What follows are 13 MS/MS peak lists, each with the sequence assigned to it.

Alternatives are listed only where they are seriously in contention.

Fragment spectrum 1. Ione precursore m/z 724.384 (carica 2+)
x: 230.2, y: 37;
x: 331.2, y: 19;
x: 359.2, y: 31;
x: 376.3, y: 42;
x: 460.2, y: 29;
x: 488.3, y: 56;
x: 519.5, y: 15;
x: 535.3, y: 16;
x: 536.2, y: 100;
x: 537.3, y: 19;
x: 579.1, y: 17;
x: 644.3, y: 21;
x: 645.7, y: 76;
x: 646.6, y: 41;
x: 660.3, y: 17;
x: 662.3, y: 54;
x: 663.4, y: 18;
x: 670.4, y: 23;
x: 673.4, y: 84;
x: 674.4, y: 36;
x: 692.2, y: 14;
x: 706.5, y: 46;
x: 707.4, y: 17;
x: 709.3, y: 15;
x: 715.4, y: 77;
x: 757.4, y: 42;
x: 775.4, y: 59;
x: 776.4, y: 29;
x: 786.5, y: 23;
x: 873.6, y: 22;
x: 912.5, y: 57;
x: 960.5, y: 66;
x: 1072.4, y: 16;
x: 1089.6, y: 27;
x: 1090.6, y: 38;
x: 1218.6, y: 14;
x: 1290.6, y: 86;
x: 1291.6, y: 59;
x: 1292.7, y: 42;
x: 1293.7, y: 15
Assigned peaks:
376.3  y1
536.2  y2
673.4  y3
786.5  y4
873.6  y5
960.5  y6
1089.6  y7
359.2  b1
488.3  b2
662.3  b4
775.4  b5
912.5  b6
1072.4  b7
644.3  b4-H2O
757.4  b5-H2O
331.2  a1
460.2  a2
715.4  parent-H2O 2+
537.3  y2 isotope
663.4  b4 isotope
674.4  y3 isotope
776.4  b5 isotope
Best match: [+229.1629]-EESSIHC[+57.0215]K[+229.1629], probability 99%
Modifications: a TMT 6/10/11-plex tag on the N-terminus, carbamidomethylation on C7 and a TMT 6/10/11-plex tag on K8; Chemical formula: C55[13C]8H104N14[15N]2O20S; Matched intensity: 61%; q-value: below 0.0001; Protein match: Activity-dependent neuroprotector homeobox protein (ADNP, Q9H2P0); Location: 217-224; Neutral mass: 1446.753 Da

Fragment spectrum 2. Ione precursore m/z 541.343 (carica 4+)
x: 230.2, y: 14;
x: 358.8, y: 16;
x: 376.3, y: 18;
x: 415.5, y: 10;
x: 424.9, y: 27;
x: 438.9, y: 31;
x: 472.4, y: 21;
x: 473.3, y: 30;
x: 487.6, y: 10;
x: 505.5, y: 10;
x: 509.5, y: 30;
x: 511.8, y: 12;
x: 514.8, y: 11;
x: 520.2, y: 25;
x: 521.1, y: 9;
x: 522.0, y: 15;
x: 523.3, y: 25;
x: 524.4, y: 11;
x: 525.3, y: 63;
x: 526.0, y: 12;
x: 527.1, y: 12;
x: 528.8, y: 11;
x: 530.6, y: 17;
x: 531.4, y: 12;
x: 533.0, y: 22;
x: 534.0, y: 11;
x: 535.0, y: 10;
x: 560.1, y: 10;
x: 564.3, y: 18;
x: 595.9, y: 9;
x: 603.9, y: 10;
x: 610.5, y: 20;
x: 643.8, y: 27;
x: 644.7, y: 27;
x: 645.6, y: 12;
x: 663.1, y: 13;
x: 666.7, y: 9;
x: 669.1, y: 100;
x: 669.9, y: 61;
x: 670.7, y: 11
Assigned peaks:
376.3  y1
473.3  y2
522.0  y5 2+
358.8  b2 2+
438.9  b3 2+
610.5  b6 2+
Best match: [+229.1629]-K[+229.1629]EC[+57.0215]PFVIK[+229.1629]PK[+229.1629], probability 99%
Modifications: a TMT 6/10/11-plex tag on the N-terminus, a TMT 6/10/11-plex tag on K1, carbamidomethylation on C3, a TMT 6/10/11-plex tag on K8 and a TMT 6/10/11-plex tag on K10; Chemical formula: C90[13C]16H176N18[15N]4O22S; Matched intensity: 16%; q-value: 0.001; Protein match: E3 ubiquitin-protein ligase HUWE1 (HUWE1, Q7Z6Z7); Location: 469-478; Neutral mass: 2161.343 Da

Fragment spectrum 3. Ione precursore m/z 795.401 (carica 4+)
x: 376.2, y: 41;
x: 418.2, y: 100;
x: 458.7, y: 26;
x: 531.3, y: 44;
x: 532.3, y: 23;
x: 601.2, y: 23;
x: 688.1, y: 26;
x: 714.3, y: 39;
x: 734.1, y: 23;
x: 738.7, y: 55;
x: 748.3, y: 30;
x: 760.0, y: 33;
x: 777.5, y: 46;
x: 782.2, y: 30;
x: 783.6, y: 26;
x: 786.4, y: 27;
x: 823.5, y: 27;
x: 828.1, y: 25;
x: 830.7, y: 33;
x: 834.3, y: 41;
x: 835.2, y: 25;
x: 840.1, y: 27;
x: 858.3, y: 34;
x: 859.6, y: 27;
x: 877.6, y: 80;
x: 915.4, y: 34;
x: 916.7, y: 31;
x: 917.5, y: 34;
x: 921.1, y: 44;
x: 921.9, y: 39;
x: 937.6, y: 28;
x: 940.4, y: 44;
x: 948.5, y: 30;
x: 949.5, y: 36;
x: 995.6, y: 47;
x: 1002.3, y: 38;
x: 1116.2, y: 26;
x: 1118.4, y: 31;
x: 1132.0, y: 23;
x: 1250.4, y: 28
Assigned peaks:
418.2  y3
531.3  y4
948.5  y8
1118.4  y10
1132.0  y21 2+
601.2  b4
714.3  b5
458.7  b7 2+
917.5  b16 2+
1116.2  b20 2+
786.4  b14-H2O 2+ or y14-H2O 2+
Best match: [+229.1629]-ISGNLDSPEGGFDAIMQVAVC[+57.0215]GSLIGWR, probability 90%
Modifications: a TMT 6/10/11-plex tag on the N-terminus and carbamidomethylation on C21; Chemical formula: C136[13C]4H221N36[15N]O43S2; Matched intensity: 28%; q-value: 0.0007; Protein match: Integrin beta-1 (ITGB1, P05556); Location: 241-268; Neutral mass: 3177.575 Da

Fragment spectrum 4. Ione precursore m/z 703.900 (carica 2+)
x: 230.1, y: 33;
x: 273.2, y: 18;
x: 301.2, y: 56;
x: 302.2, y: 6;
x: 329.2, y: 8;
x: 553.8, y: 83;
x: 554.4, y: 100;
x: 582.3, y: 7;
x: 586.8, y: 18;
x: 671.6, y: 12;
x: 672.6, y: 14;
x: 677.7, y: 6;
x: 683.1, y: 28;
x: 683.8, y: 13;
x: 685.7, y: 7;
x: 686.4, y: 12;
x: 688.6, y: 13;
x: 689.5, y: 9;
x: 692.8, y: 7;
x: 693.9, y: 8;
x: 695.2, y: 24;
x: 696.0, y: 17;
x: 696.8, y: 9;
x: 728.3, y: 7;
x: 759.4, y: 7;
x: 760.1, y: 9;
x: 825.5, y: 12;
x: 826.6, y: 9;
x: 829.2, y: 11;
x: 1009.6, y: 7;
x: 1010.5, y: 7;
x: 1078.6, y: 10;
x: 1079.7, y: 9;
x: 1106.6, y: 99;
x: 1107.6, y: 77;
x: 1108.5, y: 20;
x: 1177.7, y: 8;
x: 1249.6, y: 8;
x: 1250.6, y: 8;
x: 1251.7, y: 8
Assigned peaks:
329.2  y3
671.6  y7
728.3  y8
825.5  y9
1009.6  y11
1106.6  y12
553.8  y12 2+
301.2  b1
582.3  b4
1078.6  b10
273.2  a1
695.2  parent-H2O 2+
1107.6  y12 isotope
Best match: [+229.1629]-APPSPGSLAAPGR, probability 99%
Modifications: a TMT 6/10/11-plex tag on the N-terminus; Chemical formula: C59[13C]4H104N17[15N]O18; Matched intensity: 51%; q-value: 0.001; Protein match: Microtubule cross-linking factor 1 (MTCL1, Q9Y4B5); Location: 84-96; Neutral mass: 1405.785 Da

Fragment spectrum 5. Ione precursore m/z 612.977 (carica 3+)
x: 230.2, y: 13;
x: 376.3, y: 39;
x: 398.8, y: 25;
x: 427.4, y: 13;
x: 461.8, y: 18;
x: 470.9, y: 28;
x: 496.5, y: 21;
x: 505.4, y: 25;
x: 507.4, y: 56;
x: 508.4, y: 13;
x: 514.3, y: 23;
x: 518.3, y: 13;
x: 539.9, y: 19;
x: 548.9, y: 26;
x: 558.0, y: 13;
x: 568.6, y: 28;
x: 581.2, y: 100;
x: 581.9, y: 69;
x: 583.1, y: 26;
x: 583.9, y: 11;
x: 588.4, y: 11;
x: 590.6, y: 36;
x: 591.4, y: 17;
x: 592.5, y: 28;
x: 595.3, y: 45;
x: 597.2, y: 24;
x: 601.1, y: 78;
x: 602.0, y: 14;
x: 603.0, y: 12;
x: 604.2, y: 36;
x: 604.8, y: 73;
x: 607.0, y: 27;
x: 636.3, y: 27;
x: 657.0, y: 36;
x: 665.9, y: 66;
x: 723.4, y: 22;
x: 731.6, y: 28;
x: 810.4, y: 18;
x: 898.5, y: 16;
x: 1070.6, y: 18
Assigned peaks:
376.3  y1
507.4  y2
636.3  y3
723.4  y4
810.4  y5
398.8  b5 2+
427.4  b6 2+
470.9  b7 2+
514.3  b8 2+
558.0  b9 2+
601.1  b10 2+
665.9  b11 2+
731.6  b12 2+
461.8  b7-H2O 2+
505.4  b8-H2O 2+
548.9  b9-H2O 2+
592.5  b10-H2O 2+
657.0  b11-H2O 2+
607.0  parent-H2O 3+
508.4  y2 isotope
Best match: [+229.1629]-NSHLDGSSSSEMK[+229.1629], probability 99%
Modifications: a TMT 6/10/11-plex tag on the N-terminus and a TMT 6/10/11-plex tag on K13; Chemical formula: C69[13C]8H127N19[15N]2O28S; Matched intensity: 50%; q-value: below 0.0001; Protein match: Histone-lysine N-methyltransferase 2A (KMT2A, Q03164); Location: 2277-2289; Neutral mass: 1835.909 Da

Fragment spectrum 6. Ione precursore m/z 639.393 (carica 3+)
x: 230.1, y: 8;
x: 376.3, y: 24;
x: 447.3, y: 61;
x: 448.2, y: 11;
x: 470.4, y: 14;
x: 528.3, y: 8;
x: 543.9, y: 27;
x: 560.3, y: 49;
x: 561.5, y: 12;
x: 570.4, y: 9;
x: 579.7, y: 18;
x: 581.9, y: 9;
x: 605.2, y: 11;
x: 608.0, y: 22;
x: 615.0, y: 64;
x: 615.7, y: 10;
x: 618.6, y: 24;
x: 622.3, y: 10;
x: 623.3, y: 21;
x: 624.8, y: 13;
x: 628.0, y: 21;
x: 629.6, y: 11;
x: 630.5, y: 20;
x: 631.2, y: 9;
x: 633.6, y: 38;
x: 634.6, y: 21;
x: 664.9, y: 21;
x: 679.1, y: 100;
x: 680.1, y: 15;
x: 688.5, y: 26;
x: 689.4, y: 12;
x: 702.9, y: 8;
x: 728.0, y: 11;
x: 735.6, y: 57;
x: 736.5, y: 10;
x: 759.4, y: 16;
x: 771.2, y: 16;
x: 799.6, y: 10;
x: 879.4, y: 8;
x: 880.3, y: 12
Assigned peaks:
376.3  y1
447.3  y2
560.3  y3
688.5  y4
759.4  y5
543.9  b8 2+
615.0  b10 2+
679.1  b11 2+
735.6  b12 2+
771.2  b13 2+
608.0  y10-H2O 2+
570.4  b9-H2O 2+
528.3  a3
633.6  parent-H2O 3+
448.2  y2 isotope
561.5  y3 isotope
689.4  y4 isotope
Best match: [+229.1629]-RGLQISTTAAQIAK[+229.1629], probability 90%
Modifications: a TMT 6/10/11-plex tag on the N-terminus and a TMT 6/10/11-plex tag on K14; Chemical formula: C78[13C]8H152N22[15N]2O24; Matched intensity: 64%; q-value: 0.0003; Protein match: Adenomatous polyposis coli protein (APC, P25054); Location: 876-889; Neutral mass: 1915.157 Da

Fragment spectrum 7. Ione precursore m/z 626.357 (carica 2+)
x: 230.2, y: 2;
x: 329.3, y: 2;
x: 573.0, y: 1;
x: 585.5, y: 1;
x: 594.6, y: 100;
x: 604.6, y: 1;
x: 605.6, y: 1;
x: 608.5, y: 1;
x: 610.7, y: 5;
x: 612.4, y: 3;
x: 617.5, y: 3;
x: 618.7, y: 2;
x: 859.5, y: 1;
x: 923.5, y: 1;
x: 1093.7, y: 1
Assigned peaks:
329.3  b1
617.5  parent-H2O 2+
Best match: [+229.1629]-VFQVM[+15.9949]NLR, probability 90%
Modifications: a TMT 6/10/11-plex tag on the N-terminus and oxidation on M5; Chemical formula: C53[13C]4H95N14[15N]O14S; Matched intensity: 4%; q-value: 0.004; Protein match: Interferon-induced protein with tetratricopeptide repeats 2 (IFIT2, P09913); Location: 295-302; Neutral mass: 1250.699 Da

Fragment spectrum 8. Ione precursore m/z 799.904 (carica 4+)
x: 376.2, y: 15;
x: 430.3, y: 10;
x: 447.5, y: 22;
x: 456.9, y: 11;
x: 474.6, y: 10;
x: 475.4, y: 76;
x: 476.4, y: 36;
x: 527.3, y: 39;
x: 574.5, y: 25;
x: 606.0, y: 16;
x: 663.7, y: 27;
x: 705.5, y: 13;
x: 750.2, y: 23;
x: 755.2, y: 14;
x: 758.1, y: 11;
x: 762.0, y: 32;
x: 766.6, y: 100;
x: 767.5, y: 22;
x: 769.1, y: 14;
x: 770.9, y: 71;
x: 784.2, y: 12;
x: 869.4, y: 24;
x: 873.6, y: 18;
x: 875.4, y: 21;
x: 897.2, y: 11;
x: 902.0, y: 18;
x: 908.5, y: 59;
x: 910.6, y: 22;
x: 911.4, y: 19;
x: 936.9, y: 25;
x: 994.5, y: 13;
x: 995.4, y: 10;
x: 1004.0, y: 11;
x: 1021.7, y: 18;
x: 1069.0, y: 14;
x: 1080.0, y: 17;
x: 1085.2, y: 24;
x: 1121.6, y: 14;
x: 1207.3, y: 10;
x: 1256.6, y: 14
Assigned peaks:
475.4  y2
574.5  y3
936.9  y14 2+
1080.0  y17 2+
527.3  b3
875.4  b14 2+
910.6  b15 2+
994.5  b17-H2O 2+
Best match: [+229.1629]-TPVPSTVQANTFEFADAEEDDEVK[+229.1629]V, probability 90%
Modifications: a TMT 6/10/11-plex tag on the N-terminus and a TMT 6/10/11-plex tag on K24; Chemical formula: C135[13C]8H220N30[15N]2O50; Matched intensity: 25%; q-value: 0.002; Protein match: Cdc42 effector protein 1 (CDC42EP1, Q00587); Location: 367-391; Neutral mass: 3195.587 Da

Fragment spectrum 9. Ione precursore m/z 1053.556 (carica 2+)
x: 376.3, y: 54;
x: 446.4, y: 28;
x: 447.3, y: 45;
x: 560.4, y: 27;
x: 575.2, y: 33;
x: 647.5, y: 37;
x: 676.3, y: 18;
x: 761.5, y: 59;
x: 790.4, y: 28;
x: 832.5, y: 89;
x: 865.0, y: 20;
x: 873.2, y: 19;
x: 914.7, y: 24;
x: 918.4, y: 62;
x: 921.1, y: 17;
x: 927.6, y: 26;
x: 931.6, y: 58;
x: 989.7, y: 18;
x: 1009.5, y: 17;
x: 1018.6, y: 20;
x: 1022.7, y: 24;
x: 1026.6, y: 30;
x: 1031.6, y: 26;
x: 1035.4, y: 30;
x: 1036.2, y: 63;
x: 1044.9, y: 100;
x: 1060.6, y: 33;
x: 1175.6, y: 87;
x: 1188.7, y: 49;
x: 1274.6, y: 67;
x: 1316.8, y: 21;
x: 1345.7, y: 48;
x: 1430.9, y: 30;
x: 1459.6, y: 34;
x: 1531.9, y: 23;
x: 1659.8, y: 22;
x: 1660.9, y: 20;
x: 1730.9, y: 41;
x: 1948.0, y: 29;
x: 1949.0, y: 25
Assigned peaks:
376.3  y1
447.3  y2
560.4  y3
647.5  y4
761.5  y5
832.5  y6
931.6  y7
1060.6  y8
1188.7  y9
1316.8  y10
1430.9  y11
1531.9  y12
446.4  b2
575.2  b3
676.3  b4
790.4  b5
918.4  b6
1175.6  b8
1274.6  b9
1345.7  b10
1459.6  b11
1659.8  b13
1730.9  b14
1018.6  a7
1044.9  parent-H2O 2+
Best match: [+229.1629]-SEETNQQEVANSLAK[+229.1629], probability 99%
Modifications: a TMT 6/10/11-plex tag on the N-terminus and a TMT 6/10/11-plex tag on K15; Chemical formula: C82[13C]8H150N22[15N]2O33; Matched intensity: 74%; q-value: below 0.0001; Protein match: DnaJ homolog subfamily C member 13 (DNAJC13, O75165); Location: 1566-1580; Neutral mass: 2105.097 Da

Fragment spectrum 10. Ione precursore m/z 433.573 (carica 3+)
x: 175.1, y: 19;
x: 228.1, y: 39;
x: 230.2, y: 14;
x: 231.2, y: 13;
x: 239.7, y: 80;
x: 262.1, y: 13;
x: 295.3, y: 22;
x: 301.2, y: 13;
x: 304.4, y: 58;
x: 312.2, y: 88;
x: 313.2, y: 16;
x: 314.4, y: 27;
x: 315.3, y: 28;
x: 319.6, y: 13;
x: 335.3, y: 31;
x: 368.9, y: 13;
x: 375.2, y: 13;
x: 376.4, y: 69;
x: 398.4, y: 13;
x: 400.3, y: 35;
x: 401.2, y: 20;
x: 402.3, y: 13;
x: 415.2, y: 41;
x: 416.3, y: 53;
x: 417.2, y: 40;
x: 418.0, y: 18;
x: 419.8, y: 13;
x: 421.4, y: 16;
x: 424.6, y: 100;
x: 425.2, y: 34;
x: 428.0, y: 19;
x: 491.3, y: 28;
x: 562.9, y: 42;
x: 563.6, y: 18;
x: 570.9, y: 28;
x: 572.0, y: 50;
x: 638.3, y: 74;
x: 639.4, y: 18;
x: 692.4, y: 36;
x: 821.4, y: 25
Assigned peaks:
175.1  y1
239.7  y3 2+
304.4  y4 2+
368.9  y5 2+
301.2  b1
400.3  b2
692.4  b4
821.4  b5
562.9  b7 2+
295.3  y4-H2O 2+
Best match: [+229.1629]-AVYEEFRR, probability 99%
Modifications: a TMT 6/10/11-plex tag on the N-terminus; Chemical formula: C56[13C]4H92N15[15N]O16; Matched intensity: 26%; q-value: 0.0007; Protein match: E3 ISG15--protein ligase HERC5 (HERC5, Q9UII4); Location: 879-886; Neutral mass: 1297.697 Da

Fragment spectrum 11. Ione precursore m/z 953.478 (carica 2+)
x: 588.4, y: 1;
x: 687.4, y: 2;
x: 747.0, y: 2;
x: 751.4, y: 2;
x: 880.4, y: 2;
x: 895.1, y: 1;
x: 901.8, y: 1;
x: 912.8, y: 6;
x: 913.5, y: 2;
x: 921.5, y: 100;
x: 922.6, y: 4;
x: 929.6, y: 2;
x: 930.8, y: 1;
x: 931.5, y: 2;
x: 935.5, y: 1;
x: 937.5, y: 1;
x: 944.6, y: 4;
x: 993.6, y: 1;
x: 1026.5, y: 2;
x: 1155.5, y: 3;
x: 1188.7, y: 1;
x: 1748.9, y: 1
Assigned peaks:
751.4  y4
880.4  y5
913.5  b6
1155.5  b8
944.6  parent-H2O 2+
Best match: [+229.1629]-SSYC[+57.0215]SVIENM[+15.9949]NK[+229.1629], probability 90%
Modifications: a TMT 6/10/11-plex tag on the N-terminus, carbamidomethylation on C4, oxidation on M10 and a TMT 6/10/11-plex tag on K12; Chemical formula: C74[13C]8H134N18[15N]2O27S2; Matched intensity: 9%; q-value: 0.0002; Protein match: Ankycorbin (RAI14, Q9P0K7); Location: 581-592; Neutral mass: 1904.941 Da

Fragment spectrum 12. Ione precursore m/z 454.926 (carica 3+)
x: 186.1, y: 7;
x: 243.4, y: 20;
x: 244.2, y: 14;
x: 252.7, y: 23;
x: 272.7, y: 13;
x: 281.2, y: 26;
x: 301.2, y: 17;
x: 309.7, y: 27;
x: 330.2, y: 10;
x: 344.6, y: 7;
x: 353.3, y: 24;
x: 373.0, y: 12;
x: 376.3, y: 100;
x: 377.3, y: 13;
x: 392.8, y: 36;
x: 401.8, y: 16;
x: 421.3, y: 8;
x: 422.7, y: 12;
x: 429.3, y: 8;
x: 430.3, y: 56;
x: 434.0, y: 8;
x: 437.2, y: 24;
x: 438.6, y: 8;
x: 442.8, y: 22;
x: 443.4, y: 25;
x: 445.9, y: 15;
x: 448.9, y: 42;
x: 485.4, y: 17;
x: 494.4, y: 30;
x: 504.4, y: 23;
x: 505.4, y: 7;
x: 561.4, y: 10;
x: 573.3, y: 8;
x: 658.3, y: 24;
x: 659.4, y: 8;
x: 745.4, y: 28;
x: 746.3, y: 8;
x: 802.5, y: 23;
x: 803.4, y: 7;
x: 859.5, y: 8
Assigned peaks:
376.3  y1
504.4  y2
252.7  y2 2+
561.4  y3
281.2  y3 2+
309.7  y4 2+
353.3  y5 2+
658.3  b4
745.4  b5
802.5  b6
401.8  b6 2+
859.5  b7
430.3  b7 2+
494.4  b8 2+
392.8  b6-H2O 2+
421.3  b7-H2O 2+
485.4  b8-H2O 2+
448.9  parent-H2O 3+
377.3  y1 isotope
505.4  y2 isotope
659.4  b4 isotope
746.3  b5 isotope
803.4  b6 isotope
Best match: [+229.1629]-VAEESGGQK[+229.1629], probability 99%
Modifications: a TMT 6/10/11-plex tag on the N-terminus and a TMT 6/10/11-plex tag on K9; Chemical formula: C52[13C]8H101N13[15N]2O20; Matched intensity: 71%; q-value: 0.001; Protein match: Proliferation marker protein Ki-67 (MKI67, P46013); Location: 3169-3177; Neutral mass: 1361.756 Da

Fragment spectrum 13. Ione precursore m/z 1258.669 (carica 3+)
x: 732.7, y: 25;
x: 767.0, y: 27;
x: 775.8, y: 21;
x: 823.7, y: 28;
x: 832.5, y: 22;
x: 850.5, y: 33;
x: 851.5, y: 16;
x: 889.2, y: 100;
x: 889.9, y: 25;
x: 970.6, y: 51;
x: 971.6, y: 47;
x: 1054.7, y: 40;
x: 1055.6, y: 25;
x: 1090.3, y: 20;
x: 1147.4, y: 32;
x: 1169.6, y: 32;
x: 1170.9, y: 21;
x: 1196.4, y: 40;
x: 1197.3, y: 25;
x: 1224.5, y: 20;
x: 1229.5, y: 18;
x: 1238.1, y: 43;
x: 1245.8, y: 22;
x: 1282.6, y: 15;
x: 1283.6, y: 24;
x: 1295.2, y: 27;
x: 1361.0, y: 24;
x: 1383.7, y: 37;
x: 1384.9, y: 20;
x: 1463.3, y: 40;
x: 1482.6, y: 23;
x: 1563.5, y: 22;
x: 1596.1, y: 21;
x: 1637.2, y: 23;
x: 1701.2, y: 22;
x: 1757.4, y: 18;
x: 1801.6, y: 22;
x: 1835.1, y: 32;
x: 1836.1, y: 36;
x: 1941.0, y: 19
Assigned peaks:
1169.6  y10
1282.6  y11
1383.7  y12
1482.6  y13
1596.1  y14
1835.1  y17
732.7  b11 2+
775.8  b12 2+
889.2  b14 2+
970.6  b15 2+
1090.3  b18 2+
1196.4  b20 2+
1361.0  b23 2+
850.5  y7 or b6
1054.7  y9 or b17 2+
1384.9  y12 isotope
1836.1  y17 isotope
Best match: [+229.1629]-HPGVTEQNEELSILYPAAIVTIDGFSLFQSLR, probability 90%
Modifications: a TMT 6/10/11-plex tag on the N-terminus; Chemical formula: C169[13C]4H270N41[15N]O52; Matched intensity: 49%; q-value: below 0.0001; Protein match: Rab3 GTPase-activating protein non-catalytic subunit (RAB3GAP2, Q9H2M9); Location: 198-229; Neutral mass: 3772.985 Da

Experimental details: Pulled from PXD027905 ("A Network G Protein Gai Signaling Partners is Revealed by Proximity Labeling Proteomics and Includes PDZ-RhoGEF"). This one is from Homo sapiens. The sample was digested using trypsin. For these measurements the instrument was Orbitrap Fusion and fragmentation was done by CID. Expect fragment mass errors of up to 0.5 m/z.